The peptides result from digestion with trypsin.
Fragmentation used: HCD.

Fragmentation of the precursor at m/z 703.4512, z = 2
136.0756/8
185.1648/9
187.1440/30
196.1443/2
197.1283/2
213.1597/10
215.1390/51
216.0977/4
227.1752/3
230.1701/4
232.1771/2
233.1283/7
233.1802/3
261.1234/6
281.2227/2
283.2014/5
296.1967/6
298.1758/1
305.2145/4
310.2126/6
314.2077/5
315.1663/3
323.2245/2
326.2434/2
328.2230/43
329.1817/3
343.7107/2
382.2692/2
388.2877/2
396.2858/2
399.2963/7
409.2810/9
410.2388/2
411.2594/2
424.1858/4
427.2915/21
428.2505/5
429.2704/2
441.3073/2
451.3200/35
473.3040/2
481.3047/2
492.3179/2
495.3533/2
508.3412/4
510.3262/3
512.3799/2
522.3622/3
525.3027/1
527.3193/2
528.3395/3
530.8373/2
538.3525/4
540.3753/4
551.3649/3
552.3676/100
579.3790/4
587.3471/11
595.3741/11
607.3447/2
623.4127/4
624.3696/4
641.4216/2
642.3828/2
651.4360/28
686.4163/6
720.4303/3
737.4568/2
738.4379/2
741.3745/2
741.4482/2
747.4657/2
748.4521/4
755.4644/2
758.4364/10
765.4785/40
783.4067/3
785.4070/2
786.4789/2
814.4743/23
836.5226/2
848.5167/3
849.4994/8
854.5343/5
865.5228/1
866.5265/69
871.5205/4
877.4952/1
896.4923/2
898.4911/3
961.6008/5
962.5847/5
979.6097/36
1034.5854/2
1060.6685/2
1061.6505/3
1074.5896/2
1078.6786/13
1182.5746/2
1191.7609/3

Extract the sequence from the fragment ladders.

With a charge of 2+, the precursor at m/z 703.4512 amounts to 1404.888 Da as a neutral molecule.

With water plus a proton (19.018) as the starting point, the y ladder from the C-terminus reads:
y1 451.3200: +432.3022 = K(+304.21)
y2 552.3676: +101.0476 = T
y3 651.4360: +99.0684 = V
y4 765.4785: +114.0425 = N
y5 866.5265: +101.0480 = T
y6 979.6097: +113.0832 = L/I
y7 1078.6786: +99.0689 = V
y8 1191.7609: +113.0823 = L/I
Last y ion to whole peptide (MH+): 214.13 = tentatively L/I + T, order unknown

b ions: N-terminus first, starting mass one proton (1.007):
b2 215.1390: +214.1317 = tentatively L/I + T, order unknown
b3 328.2230: +113.0840 = L/I
b4 427.2915: +99.0685 = V
b5 540.3753: +113.0838 = L/I
b6 641.4216: +101.0463 = T
b7 755.4644: +114.0428 = N
b8 854.5343: +99.0699 = V
What is left from the last b ion to MH+ less water: 533.35 = tentatively K(+304.21) + T, order unknown

Putting the steps together: {214.1317}LVLTNVTK(+304.21). This is not a full sequence. Read L as L or I.

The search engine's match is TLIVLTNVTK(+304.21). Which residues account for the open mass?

TL accounts for the 214.1317 gap (calc. 214.132).
Its calculated mass is 1404.888 Da, and the precursor gives 1404.888.

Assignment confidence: 99%
Marked peaks: 185.1648: internal IV-CO; 187.1440: a2; 197.1283: b2-H2O; 213.1597: internal IV; 215.1390: b2; 216.0977: internal TN; 227.1752: internal LI; 296.1967: internal VLT-H2O; 305.2145: whole tag; 310.2126: b3-H2O; 314.2077: internal VLT; 315.1663: internal TNV; 326.2434: internal LIV; 328.2230: b3; 329.1817: internal LTN; 399.2963: a4; 409.2810: b4-H2O; 427.2915: b4; 428.2505: internal VLTN; 451.3200: y1; 481.3047: y6-H2O^2+; 512.3799: a5; 522.3622: b5-H2O; 530.8373: y7-H2O^2+; 540.3753: b5; 552.3676: y2; 623.4127: b6-H2O; 641.4216: b6; 651.4360: y3; 737.4568: b7-H2O; 738.4379: b7-NH3; 747.4657: y4-H2O; 748.4521: y4-NH3; 755.4644: b7; 765.4785: y4; 836.5226: b8-H2O; 848.5167: y5-H2O; 849.4994: y5-NH3; 854.5343: b8; 866.5265: y5; 961.6008: y6-H2O; 962.5847: y6-NH3; 979.6097: y6; 1060.6685: y7-H2O; 1061.6505: y7-NH3; 1078.6786: y7; 1191.7609: y8